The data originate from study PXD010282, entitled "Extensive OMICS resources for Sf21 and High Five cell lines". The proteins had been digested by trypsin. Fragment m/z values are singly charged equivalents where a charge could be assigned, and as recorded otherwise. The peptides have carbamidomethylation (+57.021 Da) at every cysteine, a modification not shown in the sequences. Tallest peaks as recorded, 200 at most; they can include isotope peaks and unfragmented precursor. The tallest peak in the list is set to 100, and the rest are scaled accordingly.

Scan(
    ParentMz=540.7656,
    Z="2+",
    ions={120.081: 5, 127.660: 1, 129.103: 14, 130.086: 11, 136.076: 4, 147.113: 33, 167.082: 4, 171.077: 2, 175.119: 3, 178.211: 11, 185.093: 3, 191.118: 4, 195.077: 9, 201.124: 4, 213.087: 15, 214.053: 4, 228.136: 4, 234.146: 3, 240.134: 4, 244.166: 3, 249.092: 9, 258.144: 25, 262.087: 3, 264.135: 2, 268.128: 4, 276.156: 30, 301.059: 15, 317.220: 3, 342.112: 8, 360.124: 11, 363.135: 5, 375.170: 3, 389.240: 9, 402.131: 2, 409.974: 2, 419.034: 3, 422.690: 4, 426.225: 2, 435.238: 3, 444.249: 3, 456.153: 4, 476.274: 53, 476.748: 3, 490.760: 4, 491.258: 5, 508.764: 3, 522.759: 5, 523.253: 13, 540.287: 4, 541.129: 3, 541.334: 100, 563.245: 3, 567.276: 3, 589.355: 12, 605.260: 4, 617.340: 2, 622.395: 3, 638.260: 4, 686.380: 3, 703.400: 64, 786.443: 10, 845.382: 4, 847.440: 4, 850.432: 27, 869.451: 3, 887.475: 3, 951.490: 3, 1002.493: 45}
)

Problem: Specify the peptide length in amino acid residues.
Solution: Residue count: 9.

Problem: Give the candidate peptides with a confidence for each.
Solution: (ac)-STM(ox)NISIEK 0.99

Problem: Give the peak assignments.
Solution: y1-H2O = 129.10 | y1-NH3 = 130.09 | y1 = 147.11 | internal IS = 201.12 | b2-H2O = 213.09 | internal NI = 228.14 | internal TM(ox) = 249.09 | y2-H2O = 258.14 | internal M(ox)N = 262.09 | y2 = 276.16 | b3-H2O = 360.12 | internal TM(ox)N = 363.14 | internal M(ox)NI = 375.17 | y3 = 389.24 | y4 = 476.27 | precursor-CH4SO++ = 508.76 | y5 = 589.36 | b5 = 605.26 | y6-NH3 = 686.38 | y6 = 703.40 | y7 = 850.43 | y8 = 951.49

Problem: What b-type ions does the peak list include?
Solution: b5.

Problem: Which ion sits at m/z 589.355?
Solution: The annotation at m/z 589.355 is y5, which stands for the last 5 residues (ISIEK), charge 1+.

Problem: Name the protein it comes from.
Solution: Methyl-CpG-binding domain protein 3 isoform X1 (LOC118274003, A0A2H1W0H3, Spodoptera frugiperda), residues 2 to 10; number of other genes with the same peptide: 1.